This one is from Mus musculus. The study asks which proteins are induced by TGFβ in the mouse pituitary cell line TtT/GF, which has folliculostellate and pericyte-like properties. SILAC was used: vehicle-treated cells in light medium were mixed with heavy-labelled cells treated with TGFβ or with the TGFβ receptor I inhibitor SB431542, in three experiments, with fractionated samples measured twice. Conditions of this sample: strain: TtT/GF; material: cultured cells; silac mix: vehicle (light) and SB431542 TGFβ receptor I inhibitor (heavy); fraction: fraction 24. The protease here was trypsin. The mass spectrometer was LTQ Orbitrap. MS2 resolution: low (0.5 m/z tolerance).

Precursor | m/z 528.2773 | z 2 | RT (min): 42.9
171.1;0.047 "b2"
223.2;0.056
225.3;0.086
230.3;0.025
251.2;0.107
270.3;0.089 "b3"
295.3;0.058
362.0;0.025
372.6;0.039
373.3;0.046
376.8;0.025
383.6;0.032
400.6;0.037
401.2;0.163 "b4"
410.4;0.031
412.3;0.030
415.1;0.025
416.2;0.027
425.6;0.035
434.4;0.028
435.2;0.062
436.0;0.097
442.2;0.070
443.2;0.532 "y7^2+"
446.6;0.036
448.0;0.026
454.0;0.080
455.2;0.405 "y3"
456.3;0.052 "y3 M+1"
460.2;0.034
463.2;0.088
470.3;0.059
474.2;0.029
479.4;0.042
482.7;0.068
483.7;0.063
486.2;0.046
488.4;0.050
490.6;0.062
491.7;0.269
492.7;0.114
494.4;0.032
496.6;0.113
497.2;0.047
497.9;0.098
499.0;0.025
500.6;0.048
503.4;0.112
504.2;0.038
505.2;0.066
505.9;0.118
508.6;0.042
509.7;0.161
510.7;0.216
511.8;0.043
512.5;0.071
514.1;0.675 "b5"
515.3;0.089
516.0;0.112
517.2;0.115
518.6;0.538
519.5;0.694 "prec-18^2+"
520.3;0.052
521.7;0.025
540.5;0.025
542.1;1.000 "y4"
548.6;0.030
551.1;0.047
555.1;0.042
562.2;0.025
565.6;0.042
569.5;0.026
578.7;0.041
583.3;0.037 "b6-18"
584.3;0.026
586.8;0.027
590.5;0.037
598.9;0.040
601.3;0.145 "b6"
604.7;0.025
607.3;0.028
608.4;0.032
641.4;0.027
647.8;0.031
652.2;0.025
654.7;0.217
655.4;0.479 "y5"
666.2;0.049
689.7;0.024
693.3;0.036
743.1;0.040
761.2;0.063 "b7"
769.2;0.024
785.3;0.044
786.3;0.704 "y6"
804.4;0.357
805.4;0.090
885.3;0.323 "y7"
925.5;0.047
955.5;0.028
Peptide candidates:
#1 AVVMISC(+57.02)NR(+6.02) (very strong)
Modifications: carbamidomethylation on C7 and a heavy SILAC label on R9
Formula: C36[13C]6H76N14O13S2
Calculated mass: 1054.5359 Da
Error: +3.9 ppm
Intensity explained: 49%
Observed mass: 1054.540 Da